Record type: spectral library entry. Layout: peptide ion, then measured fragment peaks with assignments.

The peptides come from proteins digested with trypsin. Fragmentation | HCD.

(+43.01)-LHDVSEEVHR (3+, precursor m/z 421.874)
102.0551 76 immonium E
110.0714 100 immonium H
120.0809 53
129.1025 21 a1
130.0499 6
147.1129 8
156.0770 5
156.5925 13 y2++
158.0930 5 y1-NH3
159.1131 5 int. VS-CO
166.0611 6
170.0604 5
175.1192 50 y1
183.1131 8
187.1081 26 int. VS
199.0715 4 int. SE-H2O
201.1236 8
206.1270 12 y3++
215.1028 5 int. DV
217.0824 5 int. SE
219.1289 6
223.1559 6
227.2829 6
234.1454 17
237.1349 5 int. VH
251.1504 15
252.1094 15
253.0936 18 int. HD
261.6430 11 y4-H2O++
284.1252 10
288.1193 6
294.1565 7 b2
295.1524 7 y2-NH3
312.1782 43 y2
326.1647 4 y5-H2O++
345.1776 7
347.1826 6
352.1617 7 int. HDV
363.8414 6
365.1941 9
366.1756 9 int. EVH
369.8441 12 y9+++
378.6840 4 y6++
387.1874 6
392.1568 7
403.2011 8
409.1835 25 b3
411.2467 32 y3
434.2152 6
439.1942 5 int. HDVS
452.2259 6
462.2542 7
465.2463 5
508.2514 18 b4
522.2791 7 y4-H2O
540.2892 29 y4
554.2650 8 y9++
568.2352 4
577.2750 9 b5-H2O
595.2861 4 b5
651.3232 7 y5-H2O
669.3345 12 y5
756.3657 26 y6
970.4589 5 y8
How sure: 90%